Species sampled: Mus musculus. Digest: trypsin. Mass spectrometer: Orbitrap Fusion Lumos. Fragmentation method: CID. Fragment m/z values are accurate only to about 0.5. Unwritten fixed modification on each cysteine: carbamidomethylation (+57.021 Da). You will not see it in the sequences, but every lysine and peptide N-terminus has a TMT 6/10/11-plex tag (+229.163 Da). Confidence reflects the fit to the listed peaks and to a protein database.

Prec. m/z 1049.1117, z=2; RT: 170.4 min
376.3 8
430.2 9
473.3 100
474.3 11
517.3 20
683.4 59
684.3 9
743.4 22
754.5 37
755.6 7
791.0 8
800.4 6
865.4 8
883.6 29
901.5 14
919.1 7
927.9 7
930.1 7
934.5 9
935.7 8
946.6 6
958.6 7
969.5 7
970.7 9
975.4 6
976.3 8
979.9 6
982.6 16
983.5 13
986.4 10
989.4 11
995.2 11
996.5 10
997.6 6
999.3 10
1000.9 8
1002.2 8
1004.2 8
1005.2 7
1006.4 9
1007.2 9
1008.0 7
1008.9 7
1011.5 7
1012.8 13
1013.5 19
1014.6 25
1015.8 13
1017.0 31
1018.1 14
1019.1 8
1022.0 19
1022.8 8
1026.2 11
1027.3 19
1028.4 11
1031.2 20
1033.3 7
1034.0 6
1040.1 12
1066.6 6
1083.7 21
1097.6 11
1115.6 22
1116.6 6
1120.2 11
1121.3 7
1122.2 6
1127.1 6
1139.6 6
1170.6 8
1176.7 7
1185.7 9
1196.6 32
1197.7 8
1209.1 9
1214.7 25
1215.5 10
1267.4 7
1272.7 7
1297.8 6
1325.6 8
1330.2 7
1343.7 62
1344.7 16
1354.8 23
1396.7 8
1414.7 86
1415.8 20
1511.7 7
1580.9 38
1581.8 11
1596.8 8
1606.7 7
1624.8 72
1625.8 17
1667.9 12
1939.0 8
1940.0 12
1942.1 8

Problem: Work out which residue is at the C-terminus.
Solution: Lysine [K].

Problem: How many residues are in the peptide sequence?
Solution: Its length is 16 residues.

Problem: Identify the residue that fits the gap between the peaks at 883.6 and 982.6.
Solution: Subtraction gives 99.0, which matches the residue mass of valine (V) (99.1).

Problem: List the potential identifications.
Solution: SLSPEGTLTVEAPLPK (0.99)

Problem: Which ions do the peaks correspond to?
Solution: 473.3 is y2, 1414.7 is b12, 1624.8 is b14, 1343.7 is b11, 683.4 is y4, 1580.9 is y13, 754.5 is y5, 1196.6 is y9, 883.6 is y6, 1214.7 is b10, 1014.6 is b8, 1354.8 is y11, 1115.6 is b9, 743.4 is b5, 1083.7 is y8, 1415.8 is b12 isotope, 517.3 is b3, 1625.8 is b14 isotope, 1344.7 is b11 isotope, 982.6 is y7, 901.5 is b7, 1015.8 is b8 isotope, 983.5 is y7 isotope, 1040.1 is precursor-H2O++, 1667.9 is y14, 1581.8 is y13 isotope, 1097.6 is b9-H2O, 474.3 is y2 isotope, 996.5 is b8-H2O, 684.3 is y4 isotope, 430.2 is b2, 1325.6 is b11-H2O, 376.3 is y1, 1396.7 is b12-H2O, 791.0 is y13++, 865.4 is y6-H2O, 1197.7 is y9 isotope, 1511.7 is b13, 755.6 is y5 isotope, 1066.6 is y8-NH3, 997.6 is b8-H2O isotope, 800.4 is b6, 1297.8 is y10, 1116.6 is b9 isotope

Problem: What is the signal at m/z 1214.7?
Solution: mz=1214.7; ion=b10; description=the first 10 residues (SLSPEGTLTV), charge 1+

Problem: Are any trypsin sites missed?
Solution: No, none.

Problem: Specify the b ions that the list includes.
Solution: b2, b3, b5, b6, b7, b8, b9, b10, b11, b12, b13 and b14.

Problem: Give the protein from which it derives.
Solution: Heat shock protein beta-1 (Hspb1, P14602), residues 160 to 175.